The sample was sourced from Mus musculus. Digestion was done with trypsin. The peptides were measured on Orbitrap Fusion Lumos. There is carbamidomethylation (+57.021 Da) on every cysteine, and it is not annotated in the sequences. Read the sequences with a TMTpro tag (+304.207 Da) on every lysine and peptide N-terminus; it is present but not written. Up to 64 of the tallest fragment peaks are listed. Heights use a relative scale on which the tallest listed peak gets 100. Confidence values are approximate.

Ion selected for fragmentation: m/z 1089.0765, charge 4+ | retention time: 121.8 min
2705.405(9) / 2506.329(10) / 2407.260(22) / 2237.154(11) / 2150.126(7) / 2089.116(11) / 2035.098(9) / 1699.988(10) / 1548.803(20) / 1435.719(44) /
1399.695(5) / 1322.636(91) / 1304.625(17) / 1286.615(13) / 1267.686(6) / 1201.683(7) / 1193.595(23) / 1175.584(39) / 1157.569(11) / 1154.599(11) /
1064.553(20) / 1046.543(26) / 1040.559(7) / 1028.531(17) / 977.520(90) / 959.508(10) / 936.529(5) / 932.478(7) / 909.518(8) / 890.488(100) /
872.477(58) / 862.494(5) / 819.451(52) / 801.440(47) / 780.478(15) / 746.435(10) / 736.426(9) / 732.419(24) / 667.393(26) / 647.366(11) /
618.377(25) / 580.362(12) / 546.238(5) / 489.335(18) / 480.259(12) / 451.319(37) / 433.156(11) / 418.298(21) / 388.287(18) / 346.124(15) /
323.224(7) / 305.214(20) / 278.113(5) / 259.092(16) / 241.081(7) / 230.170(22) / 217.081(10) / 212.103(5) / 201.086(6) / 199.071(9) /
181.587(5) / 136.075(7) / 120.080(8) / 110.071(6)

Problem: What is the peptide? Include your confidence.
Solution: LAENSASSEELLVAEVGISDYGDKLNMELSEK
Confidence: 99%

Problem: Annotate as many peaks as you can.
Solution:
- b6, 890.488
- b10, 1322.636
- b7, 977.520
- b6-H2O, 872.477
- b5, 819.451
- b5-H2O, 801.440
- b11, 1435.719
- b9-H2O, 1175.584
- y1, 451.319
- b8-H2O, 1046.543
- y3, 667.393
- b3, 618.377
- b4, 732.419
- b9, 1193.595
- y16, 2407.260
- b1, 418.298
- tag ion, 305.214
- b8, 1064.553
- b12, 1548.803
- b2, 489.335
- b10-H2O, 1304.625
- EE internal, 259.092
- SEE internal, 346.124
- y4, 780.478
- y2, 580.362
- SSEE internal, 433.156
- y7, 1154.599
- y14, 2237.154
- b7-H2O, 959.508
- y9, 1699.988
- SE internal, 217.081
- y17, 2506.329
- SE-H2O internal, 199.071
- y12, 2035.098
- y5, 909.518
- y6, 1040.559
- Imm-Y, 136.075
- EE-H2O internal, 241.081
- y13, 2150.126
- y8, 1267.686
- AE internal, 201.086
- y11^2, 936.529
- a6, 862.494

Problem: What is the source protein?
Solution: Endoplasmic reticulum resident protein 29 (Erp29, P57759), residues 78 to 109.